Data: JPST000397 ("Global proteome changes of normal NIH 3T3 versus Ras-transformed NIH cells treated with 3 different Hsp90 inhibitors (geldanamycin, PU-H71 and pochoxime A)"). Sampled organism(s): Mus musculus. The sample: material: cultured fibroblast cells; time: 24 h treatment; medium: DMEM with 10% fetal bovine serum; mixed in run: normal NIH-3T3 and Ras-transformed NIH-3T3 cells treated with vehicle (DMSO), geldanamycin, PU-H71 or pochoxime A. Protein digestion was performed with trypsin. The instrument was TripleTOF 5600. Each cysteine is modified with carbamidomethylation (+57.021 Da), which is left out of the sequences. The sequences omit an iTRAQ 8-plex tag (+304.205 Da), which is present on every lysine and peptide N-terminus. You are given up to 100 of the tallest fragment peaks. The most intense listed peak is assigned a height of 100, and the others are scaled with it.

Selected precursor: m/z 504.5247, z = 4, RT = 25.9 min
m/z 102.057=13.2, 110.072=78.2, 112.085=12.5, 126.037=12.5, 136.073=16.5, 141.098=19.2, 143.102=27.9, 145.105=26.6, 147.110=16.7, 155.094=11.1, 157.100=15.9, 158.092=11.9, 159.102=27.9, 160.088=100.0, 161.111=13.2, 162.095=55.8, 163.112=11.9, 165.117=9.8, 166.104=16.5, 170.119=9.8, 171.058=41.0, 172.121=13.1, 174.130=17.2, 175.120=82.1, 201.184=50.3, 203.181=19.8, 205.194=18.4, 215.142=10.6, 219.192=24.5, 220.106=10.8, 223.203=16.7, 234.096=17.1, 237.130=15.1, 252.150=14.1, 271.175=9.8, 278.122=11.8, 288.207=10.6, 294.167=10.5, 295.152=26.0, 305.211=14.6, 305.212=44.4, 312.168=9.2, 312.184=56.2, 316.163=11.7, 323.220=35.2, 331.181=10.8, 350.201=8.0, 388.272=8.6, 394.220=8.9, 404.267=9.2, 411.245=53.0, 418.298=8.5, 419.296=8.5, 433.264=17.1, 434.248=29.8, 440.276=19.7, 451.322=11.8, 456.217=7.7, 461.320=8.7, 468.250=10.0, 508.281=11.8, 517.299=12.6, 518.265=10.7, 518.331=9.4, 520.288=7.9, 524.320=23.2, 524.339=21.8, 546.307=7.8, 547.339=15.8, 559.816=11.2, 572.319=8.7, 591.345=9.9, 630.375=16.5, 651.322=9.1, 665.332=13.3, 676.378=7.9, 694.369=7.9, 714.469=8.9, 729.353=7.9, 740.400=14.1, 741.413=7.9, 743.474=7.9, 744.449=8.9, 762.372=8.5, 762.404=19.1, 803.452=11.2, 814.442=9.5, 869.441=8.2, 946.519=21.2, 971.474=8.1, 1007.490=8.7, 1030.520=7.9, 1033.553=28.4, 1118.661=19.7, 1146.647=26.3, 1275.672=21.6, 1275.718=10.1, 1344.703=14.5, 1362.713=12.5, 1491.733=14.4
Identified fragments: y1 175.120; y3 411.245; y4 524.339; y6 740.400; y7 869.441; b1 434.248; b2 547.339; b5 946.519; b6 1033.553; b7 1146.647; b8 1275.672; b9 1362.713; b10 1491.733; y1-NH3 158.092; y2-H2O 294.167; y2-NH3 295.152; y3-NH3 394.220; b6-H2O²⁺ 508.281; b9-H2O 1344.703; H immonium 110.072; whole tag 305.211
Shortlist:
* EIQRDSLESELVHR	very high, 99%
Theoretical neutral mass: 2014.0750 Da | Share of listed intensity explained: 29% | Bond coverage: 10 of 13 | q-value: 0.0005 | Protein's organism: Mus musculus | Measured neutral mass: 2014.070 Da | Residues the ladder does not order: Q3-D5, V12-H13